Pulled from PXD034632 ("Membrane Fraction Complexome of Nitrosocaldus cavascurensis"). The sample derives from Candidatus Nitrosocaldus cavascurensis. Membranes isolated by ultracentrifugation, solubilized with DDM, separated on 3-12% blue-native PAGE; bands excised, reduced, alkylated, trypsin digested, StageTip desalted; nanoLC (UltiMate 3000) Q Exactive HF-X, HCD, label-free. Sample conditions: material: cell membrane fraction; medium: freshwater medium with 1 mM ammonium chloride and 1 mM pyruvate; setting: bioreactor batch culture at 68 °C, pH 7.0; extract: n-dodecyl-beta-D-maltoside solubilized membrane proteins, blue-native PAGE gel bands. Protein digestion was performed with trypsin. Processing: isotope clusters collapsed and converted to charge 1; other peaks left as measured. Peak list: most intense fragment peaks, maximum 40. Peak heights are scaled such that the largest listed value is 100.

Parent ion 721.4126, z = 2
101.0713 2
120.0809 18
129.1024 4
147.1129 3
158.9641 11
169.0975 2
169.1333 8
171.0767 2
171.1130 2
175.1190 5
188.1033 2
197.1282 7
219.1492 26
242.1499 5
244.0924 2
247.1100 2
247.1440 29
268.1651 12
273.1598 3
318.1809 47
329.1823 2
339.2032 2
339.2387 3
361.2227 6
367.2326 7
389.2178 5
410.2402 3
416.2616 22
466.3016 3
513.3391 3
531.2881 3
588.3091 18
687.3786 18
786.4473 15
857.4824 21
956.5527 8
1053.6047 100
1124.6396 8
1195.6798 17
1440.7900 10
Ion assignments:
120.0809 Imm-F
169.0975 internal AP
169.1333 internal PV-CO
171.1130 internal VA
175.1190 y1
197.1282 internal PV
219.1492 a2
242.1499 internal VAA
244.0924 internal N[Deamidated]GA
247.1440 b2
268.1651 internal APV
318.1809 b3
339.2032 internal VAAP
361.2227 a4
367.2326 internal PVAV
389.2178 b4
416.2616 y4
466.3016 internal PVAVV
531.2881 y5
588.3091 y6
687.3786 y7
786.4473 y8
857.4824 y9
956.5527 y10
1053.6047 y11
1124.6396 y12
1195.6798 y13
Candidate: FVAAPVAVVGN[Deamidated]GAIR (99%)
Modifications: deamidation on N11 | Elemental formula: C66H108N18O18 | Intensity explained: 89% | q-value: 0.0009 | Source protein: Putative cobalt transporter family protein, subunit CbtA (cbtA, A0A2K5ASP0) | Taxon: Candidatus Nitrosocaldus | Precursor neutral mass: 1440.811 Da | Order not fixed by the main ion series: F1-V2, G12-I14